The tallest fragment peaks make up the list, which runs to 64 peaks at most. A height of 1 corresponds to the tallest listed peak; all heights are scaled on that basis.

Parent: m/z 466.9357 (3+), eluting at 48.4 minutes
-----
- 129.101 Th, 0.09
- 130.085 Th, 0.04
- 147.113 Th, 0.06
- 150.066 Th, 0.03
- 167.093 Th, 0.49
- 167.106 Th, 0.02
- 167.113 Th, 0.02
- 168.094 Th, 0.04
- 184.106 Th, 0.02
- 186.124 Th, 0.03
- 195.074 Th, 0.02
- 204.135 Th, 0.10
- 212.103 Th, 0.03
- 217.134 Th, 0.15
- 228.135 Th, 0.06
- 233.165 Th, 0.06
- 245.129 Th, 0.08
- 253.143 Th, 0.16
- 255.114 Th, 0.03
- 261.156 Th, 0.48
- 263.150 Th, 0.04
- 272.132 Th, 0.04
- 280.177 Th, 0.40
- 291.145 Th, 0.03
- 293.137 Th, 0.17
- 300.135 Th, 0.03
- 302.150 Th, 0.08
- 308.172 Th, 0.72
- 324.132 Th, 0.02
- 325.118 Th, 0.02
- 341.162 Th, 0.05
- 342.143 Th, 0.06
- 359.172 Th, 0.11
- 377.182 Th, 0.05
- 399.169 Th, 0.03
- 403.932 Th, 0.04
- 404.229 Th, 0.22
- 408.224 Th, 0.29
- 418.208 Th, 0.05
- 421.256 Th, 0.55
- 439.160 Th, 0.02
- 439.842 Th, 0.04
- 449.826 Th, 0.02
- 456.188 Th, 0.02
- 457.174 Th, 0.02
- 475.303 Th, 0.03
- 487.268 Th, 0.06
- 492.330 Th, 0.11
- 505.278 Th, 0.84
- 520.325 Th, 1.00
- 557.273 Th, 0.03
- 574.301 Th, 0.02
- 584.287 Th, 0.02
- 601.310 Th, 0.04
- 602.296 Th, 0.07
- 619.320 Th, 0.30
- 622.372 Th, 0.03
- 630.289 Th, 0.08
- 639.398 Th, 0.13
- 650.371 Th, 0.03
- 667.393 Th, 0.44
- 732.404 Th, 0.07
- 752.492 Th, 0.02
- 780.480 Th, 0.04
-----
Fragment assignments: y_1 +K 147.113; y_2 +G 204.135; y_3 +G 261.156; y_4 +F 408.224; y_5 +P 505.278; y_5^2 253.143; y_6 +N 619.320; y_7 +I 732.404; b_2 +[+57.0215]-HL 308.172; b_3 +L 421.256; b_4 +V 520.325; b_5 +F 667.393; b_6 +I 780.480; y_1-17 130.085; y_2-18 186.124; y_6-17 602.296; a_1 167.093; a_2 280.177; a_4 492.330; a_5 639.398; int NP-28 184.106; int NP 212.103; int PF-28 217.134; int IN 228.135; int PF 245.129; int PFG 302.150; int NPF 359.172; a_1 13C 168.094
Leading candidate: [+57.0215]-HLLVFINPFGGK
Match probability: 0.65
Other contenders: H[+57.0215]LLVFINPFGGK (0.10)
Same sequence; the site is what is uncertain.

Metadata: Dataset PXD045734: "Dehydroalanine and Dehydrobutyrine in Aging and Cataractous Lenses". Taxon: Homo sapiens. Conditions of this sample: material: lens fiber cells; extract: urea-insoluble fraction. Proteins were subjected to digestion with trypsin. Tandem mass spectra were obtained on Q Exactive by means of HCD fragmentation.